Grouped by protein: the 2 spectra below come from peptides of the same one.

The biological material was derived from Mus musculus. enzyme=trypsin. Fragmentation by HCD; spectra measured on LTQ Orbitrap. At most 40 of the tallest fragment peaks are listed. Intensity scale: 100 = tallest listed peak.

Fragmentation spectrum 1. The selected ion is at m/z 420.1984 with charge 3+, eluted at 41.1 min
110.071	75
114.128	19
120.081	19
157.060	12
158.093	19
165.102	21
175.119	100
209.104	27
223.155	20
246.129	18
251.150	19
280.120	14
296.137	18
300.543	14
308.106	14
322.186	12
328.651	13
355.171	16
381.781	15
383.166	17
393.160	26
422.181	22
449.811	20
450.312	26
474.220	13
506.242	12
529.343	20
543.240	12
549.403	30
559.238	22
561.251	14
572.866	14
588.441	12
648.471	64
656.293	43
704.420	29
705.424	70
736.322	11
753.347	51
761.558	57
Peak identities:
ion	m/z
y1 +R	175.119
y3 +C[Carbamidomethyl]S	422.181
y4 +H	559.238
y4^2+	280.120
y5 +P	656.293
y5^2+	328.651
y6 +P	753.347
b3 +[Dimethyl]-GFC[Carbamidomethyl]	393.160
b4 +L	506.242
y1-NH3	158.093
y6-NH3	736.322
int(FC[Carbamidomethyl])	308.106
imm H	110.071
imm F	120.081
Peptide: [Dimethyl]-GFC[Carbamidomethyl]LPPHC[Carbamidomethyl]SR (probable)

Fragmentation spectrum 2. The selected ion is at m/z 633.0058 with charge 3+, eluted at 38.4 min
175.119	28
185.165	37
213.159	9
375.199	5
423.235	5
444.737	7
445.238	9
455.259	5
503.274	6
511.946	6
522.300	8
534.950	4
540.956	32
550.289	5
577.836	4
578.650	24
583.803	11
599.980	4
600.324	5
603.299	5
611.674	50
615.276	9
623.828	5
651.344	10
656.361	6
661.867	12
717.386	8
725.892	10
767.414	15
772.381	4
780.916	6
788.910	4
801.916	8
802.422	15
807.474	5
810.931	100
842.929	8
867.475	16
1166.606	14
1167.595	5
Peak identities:
ion	m/z
y1 +R	175.119
y3 +FT	423.235
y4 +V	522.300
y5 +E	651.344
y6 +K[Dimethyl]	807.474
y10	1166.606
y10^2+	583.803
y11^2+ +K[Dimethyl]	661.867
y12^2+ +Q	725.892
y14^2+ +SM[Oxidation]	842.929
y15^3+ +I	599.980
b2 +VI	213.159
b11^2+	623.828
y12-NH3^2+	717.386
y14-CH4SO^2+	810.931
b14-H2O^2+	802.422
a2	185.165
prec-CH4SO^3+	611.674
Peptide: VISM[Oxidation]QK[Dimethyl]GGNMK[Dimethyl]EVFTR (probable)

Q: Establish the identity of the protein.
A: Creatine kinase B-type (Ckb, Q04447).

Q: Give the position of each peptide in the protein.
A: GFCLPPHCSR (139-148), VISMQKGGNMKEVFTR (237-252).

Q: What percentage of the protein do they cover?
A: 7% of the sequence (26 out of 381 residues).